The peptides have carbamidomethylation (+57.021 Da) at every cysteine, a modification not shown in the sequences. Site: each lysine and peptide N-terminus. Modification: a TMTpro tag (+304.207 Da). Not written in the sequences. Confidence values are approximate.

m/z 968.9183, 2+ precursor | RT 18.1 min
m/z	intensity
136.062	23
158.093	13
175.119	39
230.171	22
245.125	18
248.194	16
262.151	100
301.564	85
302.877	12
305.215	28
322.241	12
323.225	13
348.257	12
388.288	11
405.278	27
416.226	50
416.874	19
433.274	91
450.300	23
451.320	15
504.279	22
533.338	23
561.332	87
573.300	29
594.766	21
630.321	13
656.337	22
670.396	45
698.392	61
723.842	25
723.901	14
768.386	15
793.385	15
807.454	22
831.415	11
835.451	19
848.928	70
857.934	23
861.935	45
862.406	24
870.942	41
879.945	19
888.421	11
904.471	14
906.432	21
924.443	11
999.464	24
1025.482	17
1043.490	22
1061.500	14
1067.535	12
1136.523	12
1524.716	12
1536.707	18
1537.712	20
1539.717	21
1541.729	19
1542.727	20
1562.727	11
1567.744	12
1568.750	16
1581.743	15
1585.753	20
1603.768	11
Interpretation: QQHHS(ph)YTS(ph)LESR - very likely, 85%; alternatively QQHHSYT(ph)S(ph)LESR - long shot, 5%
Same sequence; the site is what is uncertain.
Monoisotopic mass: 1935.8202 Da; Error: +0.9 ppm; Explained intensity: 39%; Bond coverage: 7 of 11; Protein match: Protein lin-7 homolog B (Lin7b, O88951); Taxon: Mus musculus; Neutral mass: 1935.822 Da
Fragment annotation under the best match: 158.093 = y1-NH3 | 175.119 = y1 | 245.125 = y2-NH3 | 262.151 = y2 | 305.215 = cleaved tag | 405.278 = a1 | 433.274 = b1 | 504.279 = y4 | 533.338 = a2 | 561.332 = b2 | 573.300 = y5-H3PO4 | 670.396 = a3 | 698.392 = b3 | 807.454 = a4 | 835.451 = b4 | 904.471 = b5-H3PO4 | 1067.535 = b6-H3PO4

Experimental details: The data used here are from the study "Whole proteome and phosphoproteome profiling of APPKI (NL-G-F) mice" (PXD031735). The sample originates from Mus musculus. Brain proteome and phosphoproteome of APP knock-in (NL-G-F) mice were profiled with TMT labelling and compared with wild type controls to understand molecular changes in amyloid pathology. Recorded for this sample: material: brain. The proteins underwent trypsin digestion. The instrument in this experiment was Q Exactive HF; ions were fragmented by HCD.